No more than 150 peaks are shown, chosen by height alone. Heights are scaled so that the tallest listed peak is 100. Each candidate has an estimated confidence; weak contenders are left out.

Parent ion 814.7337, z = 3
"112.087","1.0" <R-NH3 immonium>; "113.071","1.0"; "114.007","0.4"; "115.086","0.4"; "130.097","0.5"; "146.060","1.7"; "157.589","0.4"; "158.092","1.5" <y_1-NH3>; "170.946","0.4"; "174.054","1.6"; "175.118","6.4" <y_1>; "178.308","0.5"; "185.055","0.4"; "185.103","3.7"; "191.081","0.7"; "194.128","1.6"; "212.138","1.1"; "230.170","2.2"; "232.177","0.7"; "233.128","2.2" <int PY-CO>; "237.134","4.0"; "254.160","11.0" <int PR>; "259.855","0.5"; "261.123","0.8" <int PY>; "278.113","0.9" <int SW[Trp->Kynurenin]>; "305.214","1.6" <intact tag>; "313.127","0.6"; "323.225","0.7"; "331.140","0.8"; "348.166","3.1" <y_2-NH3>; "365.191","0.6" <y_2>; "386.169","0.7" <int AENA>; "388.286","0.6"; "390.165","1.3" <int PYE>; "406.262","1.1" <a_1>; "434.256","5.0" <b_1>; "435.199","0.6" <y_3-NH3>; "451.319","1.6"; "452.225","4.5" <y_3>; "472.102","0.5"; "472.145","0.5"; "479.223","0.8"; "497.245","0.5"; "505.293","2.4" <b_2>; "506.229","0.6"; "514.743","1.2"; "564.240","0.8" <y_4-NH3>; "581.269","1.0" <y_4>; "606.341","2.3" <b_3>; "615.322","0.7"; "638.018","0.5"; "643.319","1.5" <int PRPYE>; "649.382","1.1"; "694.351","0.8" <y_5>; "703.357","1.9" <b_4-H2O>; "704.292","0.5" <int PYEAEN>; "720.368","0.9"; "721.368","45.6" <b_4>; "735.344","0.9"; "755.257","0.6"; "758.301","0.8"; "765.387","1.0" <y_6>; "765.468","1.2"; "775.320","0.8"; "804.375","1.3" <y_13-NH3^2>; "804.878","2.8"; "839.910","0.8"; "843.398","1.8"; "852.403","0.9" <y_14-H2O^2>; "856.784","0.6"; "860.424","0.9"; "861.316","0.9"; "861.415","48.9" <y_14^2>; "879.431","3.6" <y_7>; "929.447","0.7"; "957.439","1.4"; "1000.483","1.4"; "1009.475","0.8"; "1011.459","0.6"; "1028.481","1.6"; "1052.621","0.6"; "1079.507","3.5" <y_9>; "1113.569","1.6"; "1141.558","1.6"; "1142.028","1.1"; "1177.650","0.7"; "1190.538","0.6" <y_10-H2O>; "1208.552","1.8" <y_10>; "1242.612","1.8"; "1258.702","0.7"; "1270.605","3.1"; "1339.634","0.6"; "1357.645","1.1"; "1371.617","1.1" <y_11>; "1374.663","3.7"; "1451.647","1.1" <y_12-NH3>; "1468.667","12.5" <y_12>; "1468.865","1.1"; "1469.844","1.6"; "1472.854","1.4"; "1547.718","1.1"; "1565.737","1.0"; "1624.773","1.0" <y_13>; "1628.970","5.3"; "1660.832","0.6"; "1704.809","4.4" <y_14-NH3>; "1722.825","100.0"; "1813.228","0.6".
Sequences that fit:
- [TMTpro]-EATDPRPYEAENAIESW[Trp->Kynurenin]R, probability 90%
Mods: a TMTpro tag on the N-terminus and oxidation to kynurenine on W17
Monoisotopic mass: 2441.1784 Da
Protein: F-actin-capping protein subunit alpha-2 (Capza2, P47754)
Residues: 104-121
Organism: Mus musculus
Neutral mass: 2441.179 Da

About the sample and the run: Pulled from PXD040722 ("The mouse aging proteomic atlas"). Taxonomy: Mus musculus. Sample details: strain: C57BL/6J; genotype: wild type; mixed in run: ages 6, 15, 24 and 30 months. Cleaved with trypsin. The instrument in this experiment was Orbitrap Fusion Lumos.